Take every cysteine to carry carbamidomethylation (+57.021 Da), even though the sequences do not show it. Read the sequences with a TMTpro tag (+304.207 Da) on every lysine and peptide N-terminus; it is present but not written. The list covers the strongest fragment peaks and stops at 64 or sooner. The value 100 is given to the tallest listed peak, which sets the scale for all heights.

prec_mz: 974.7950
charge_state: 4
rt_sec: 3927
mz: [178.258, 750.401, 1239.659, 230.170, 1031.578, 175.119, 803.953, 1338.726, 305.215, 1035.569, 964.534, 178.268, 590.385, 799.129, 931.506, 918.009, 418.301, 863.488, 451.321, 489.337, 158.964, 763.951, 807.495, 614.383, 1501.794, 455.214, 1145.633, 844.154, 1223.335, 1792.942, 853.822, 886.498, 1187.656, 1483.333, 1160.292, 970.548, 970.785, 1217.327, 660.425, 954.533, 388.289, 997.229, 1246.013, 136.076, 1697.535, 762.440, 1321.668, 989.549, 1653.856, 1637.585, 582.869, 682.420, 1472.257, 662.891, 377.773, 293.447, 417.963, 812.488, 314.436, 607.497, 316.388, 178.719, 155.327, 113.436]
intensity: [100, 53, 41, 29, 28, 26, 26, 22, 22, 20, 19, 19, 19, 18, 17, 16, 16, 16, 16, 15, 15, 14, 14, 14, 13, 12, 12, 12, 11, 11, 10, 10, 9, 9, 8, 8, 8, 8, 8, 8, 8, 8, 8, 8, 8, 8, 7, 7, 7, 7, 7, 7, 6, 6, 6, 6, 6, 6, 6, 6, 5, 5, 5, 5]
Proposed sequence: LATPEDKQDIDKQYVGFATLPNQVHR
Estimated probability: 99%
Mods: only the fixed ones
Calculated monoisotopic mass: 3895.1414 Da
Intensity explained: 49%
Cleavages seen: 14 of 25
Neutral mass: 3895.151 Da
Fragment matches:
* 750.401 = y6
* 1239.659 = y11
* 1031.578 = y15^2
* 175.119 = y1
* 803.953 = b9^2
* 1338.726 = y12
* 305.215 = cleaved tag
* 1035.569 = y9
* 964.534 = y8
* 590.385 = b3
* 799.129 = b13^3
* 931.506 = b6
* 918.009 = b11^2
* 418.301 = b1
* 863.488 = y7
* 489.337 = b2
* 1501.794 = y13
* 1145.633 = y17^2
* 886.498 = b15^3
* 1483.333 = y20^2
* 1160.292 = y25^3
* 970.548 = prec-NH3^4
* 954.533 = b17^3
* 136.076 = imm(Y)

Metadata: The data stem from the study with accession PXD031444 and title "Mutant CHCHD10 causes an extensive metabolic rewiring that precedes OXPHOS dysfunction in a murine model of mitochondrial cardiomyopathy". Sample from Mus musculus. Conditions of this sample: material: heart. Proteins were cut into peptides with trypsin. Measured on Orbitrap Fusion Lumos (HCD).